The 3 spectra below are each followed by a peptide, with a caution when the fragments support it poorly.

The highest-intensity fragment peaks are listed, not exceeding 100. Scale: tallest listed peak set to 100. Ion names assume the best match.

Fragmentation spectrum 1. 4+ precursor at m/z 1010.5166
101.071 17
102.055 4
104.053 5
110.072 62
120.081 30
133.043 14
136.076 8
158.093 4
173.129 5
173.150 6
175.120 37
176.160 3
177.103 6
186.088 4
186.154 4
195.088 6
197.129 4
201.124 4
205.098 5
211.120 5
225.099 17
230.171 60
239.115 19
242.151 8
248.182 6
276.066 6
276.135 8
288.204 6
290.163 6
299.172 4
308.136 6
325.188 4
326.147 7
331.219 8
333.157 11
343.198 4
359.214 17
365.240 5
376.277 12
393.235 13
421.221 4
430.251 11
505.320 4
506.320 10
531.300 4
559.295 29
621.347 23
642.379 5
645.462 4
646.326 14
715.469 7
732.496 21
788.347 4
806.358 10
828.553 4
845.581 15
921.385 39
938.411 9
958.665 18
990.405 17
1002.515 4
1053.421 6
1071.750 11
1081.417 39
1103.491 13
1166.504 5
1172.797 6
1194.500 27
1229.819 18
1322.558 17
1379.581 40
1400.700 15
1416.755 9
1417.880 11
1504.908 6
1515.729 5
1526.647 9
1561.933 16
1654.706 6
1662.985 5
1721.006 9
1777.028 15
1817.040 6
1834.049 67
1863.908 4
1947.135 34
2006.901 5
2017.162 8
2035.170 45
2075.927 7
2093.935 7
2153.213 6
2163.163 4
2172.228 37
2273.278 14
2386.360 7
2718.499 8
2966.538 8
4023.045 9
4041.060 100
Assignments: 175.120 is y1 +R, 288.204 is y2 +I, 645.462 is y3 +K(+229.16), 732.496 is y4 +S, 845.581 is y5 +I, 958.665 is y6 +L, 1071.750 is y7 +L, 1172.797 is y8 +T, 1229.819 is y9 +G, 1417.880 is y11 +GM, 1504.908 is y12 +S, 1561.933 is y13 +G, 1662.985 is y14 +T, 1777.028 is y16 +GG, 1834.049 is y17 +G, 1947.135 is y18 +L, 359.214 is b1 +(+229.16)-E, 430.251 is b2 +A, 559.295 is b3 +E, 646.326 is b4 +S, 806.358 is b5 +C(+57.02), 921.385 is b6 +D, 1081.417 is b7 +C(+57.02), 1194.500 is b8 +L, 1322.558 is b9 +Q, 1379.581 is b10 +G, 1526.647 is b11 +F, 1654.706 is b12 +Q, 158.093 is y1-NH3, 715.469 is y4-NH3, 828.553 is y5-NH3, 2153.213 is y20-H2O, 788.347 is b5-H2O, 331.219 is a1, 531.300 is a3, 1053.421 is a7, 1166.504 is a8, 173.129 is internal SL-CO, 177.103 is internal GF-CO, 186.088 is internal QG, 201.124 is internal SL, 205.098 is internal GF, 211.120 is internal TH-CO, 225.099 is internal HS, 239.115 is internal TH, 242.151 is internal LQ, 276.066 is internal C(+57.02)D, 276.135 is internal FQ, 299.172 is internal LQG, 308.136 is internal THS-H2O, 325.188 is internal QLT-H2O, 326.147 is internal THS, 333.157 is internal QGF, 343.198 is internal QLT, 101.071 is Q immonium, 102.055 is E immonium, 104.053 is M immonium, 110.072 is H immonium, 120.081 is F immonium, 133.043 is C(cam) immonium, 230.171 is whole tag
Candidate peptides:
1. (+229.16)-EAESC(+57.02)DC(+57.02)LQGFQLTHSLGGGTGSGMGTLLISK(+229.16)IR [low]
2. (+229.16)-EAESC(+57.02)DC(+57.02)LQGFQLTHSLGGGTGSGMGTLLLSK(+229.16)IR [low]

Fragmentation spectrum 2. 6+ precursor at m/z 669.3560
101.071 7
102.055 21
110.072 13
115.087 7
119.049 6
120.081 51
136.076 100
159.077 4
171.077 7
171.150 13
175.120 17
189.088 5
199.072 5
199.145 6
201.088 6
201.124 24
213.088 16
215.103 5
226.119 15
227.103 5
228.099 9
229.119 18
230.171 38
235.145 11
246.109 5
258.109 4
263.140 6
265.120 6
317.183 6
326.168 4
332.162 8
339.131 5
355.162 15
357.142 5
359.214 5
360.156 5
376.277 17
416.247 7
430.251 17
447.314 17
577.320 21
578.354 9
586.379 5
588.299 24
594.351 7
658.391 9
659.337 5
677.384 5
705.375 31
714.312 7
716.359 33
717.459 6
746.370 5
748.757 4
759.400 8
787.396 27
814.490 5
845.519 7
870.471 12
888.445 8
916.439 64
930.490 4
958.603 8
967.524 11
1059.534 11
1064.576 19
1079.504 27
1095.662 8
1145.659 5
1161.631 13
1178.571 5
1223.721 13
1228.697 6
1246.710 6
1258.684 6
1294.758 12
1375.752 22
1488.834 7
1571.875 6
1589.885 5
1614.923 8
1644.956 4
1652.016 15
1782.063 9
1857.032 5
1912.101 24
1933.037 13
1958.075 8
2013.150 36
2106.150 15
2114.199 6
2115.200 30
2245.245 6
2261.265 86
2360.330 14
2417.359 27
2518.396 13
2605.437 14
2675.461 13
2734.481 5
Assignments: 175.120 is y1 +R, 717.459 is y5, 845.519 is y6 +Q, 958.603 is y7 +L, 1095.662 is y8 +H, 1223.721 is y10 +GA, 1294.758 is y11 +A, 1652.016 is y12 +K(+229.16), 1912.101 is y14 +ME, 2013.150 is y15 +T, 2114.199 is y16 +T, 2261.265 is y17 +F, 2360.330 is y18 +V, 2417.359 is y19 +G, 2518.396 is y20 +T, 2605.437 is y21 +S, 2734.481 is y22 +E, 416.247 is b1 +(+229.16)-W, 588.299 is b3 +GD, 659.337 is b4 +A, 716.359 is b5 +G, 787.396 is b6 +A, 916.439 is b7 +E, 1079.504 is b8 +Y, 1178.571 is b9 +V, 759.400 is a6, 888.445 is a7, 159.077 is internal TG, 171.077 is internal ST-H2O, 171.150 is internal VV-CO, 189.088 is internal ST, 199.145 is internal VV, 201.088 is internal AE, 201.124 is internal VE-CO, 228.099 is internal STG-H2O, 229.119 is internal VE, 235.145 is internal YV-CO, 246.109 is internal STG, 258.109 is internal GAE, 263.140 is internal YV, 101.071 is Q immonium, 102.055 is E immonium, 110.072 is H immonium, 120.081 is F immonium, 136.076 is Y immonium, 230.171 is whole tag
Candidate peptides:
1. (+229.16)-WGDAGAEYVVESTGVFTTMEK(+229.16)AGAHLQGGAK(+229.16)R [very high]
Source protein: Glyceraldehyde-3-phosphate dehydrogenase (GAPDH, P04406)

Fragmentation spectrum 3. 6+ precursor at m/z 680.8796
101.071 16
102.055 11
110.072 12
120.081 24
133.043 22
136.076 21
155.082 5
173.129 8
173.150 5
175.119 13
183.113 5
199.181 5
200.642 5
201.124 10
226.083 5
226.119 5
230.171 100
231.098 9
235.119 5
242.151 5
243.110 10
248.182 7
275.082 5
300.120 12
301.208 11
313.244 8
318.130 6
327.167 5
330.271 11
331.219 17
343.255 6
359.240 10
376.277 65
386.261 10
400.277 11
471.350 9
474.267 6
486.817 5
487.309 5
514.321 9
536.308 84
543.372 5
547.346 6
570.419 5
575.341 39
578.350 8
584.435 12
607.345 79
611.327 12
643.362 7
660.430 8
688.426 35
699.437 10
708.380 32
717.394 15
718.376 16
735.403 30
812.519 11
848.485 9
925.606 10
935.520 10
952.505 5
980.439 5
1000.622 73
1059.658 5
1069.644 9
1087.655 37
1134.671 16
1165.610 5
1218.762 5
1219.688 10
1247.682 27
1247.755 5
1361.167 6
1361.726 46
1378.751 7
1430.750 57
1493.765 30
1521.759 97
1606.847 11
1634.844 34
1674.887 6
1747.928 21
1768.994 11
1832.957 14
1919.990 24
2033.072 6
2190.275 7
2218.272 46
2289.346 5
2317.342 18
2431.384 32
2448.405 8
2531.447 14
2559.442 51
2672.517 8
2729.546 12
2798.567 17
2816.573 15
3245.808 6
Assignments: 376.277 is y1 +K(+229.16), 536.308 is y2 +C(+57.02), 607.345 is y3 +A, 735.403 is y4 +Q, 848.485 is y5 +L, 935.520 is y6 +S, 1165.610 is y8 +TE, 301.208 is b1 +(+229.16)-A, 400.277 is b2 +V, 514.321 is b3 +N, 643.362 is b4 +E, 1000.622 is b5 +K(+229.16), 1087.655 is b6 +S, 1247.682 is b7 +C(+57.02), 1361.726 is b8 +N, 1521.759 is b9 +C(+57.02), 1634.844 is b10 +L, 1747.928 is b11 +L, 2218.272 is b13 +LK(+229.16), 2317.342 is b14 +V, 2431.384 is b15 +N, 2559.442 is b16 +Q, 2672.517 is b17 +I, 2729.546 is b18 +G, 2816.573 is b19 +S, 717.394 is y4-H2O, 718.376 is y4-NH3, 1069.644 is b6-H2O, 2798.567 is b19-H2O, 1059.658 is a6, 1219.688 is a7, 1493.765 is a9, 1606.847 is a10, 2190.275 is a13, 2289.346 is a14, 2531.447 is a16, 173.129 is internal VT-CO, 183.113 is internal VT-H2O, 201.124 is internal VT, 231.098 is internal TE, 242.151 is internal QI, 243.110 is internal NQ, 275.082 is internal C(+57.02)N, 300.120 is internal TES-H2O, 318.130 is internal TES, 471.350 is internal LK(+229.16), 487.309 is internal EK(+229.16), 570.419 is internal LK(+229.16)V, 584.435 is internal LLK(+229.16), 699.437 is internal K(+229.16)VNQ, 101.071 is Q immonium, 102.055 is E immonium, 133.043 is C(cam) immonium, 230.171 is whole tag
Candidate peptides:
1. (+229.16)-AVNEK(+229.16)SC(+57.02)NC(+57.02)LLLK(+229.16)VNQIGSVTESLQAC(+57.02)K(+229.16) [very high]
Source protein: Alpha-enolase (ENO1, P06733)

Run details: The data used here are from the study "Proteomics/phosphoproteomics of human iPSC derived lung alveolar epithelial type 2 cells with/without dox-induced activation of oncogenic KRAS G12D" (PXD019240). The sample comes from Homo sapiens. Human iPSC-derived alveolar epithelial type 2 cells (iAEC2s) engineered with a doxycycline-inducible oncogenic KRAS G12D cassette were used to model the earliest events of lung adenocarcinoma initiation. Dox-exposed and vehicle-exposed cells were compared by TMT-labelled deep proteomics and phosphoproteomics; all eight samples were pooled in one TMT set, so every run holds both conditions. Proteolysis: trypsin. The data come from Q Exactive HF-X. Fragment peaks have been charge-reduced to 1+ wherever their charge could be determined.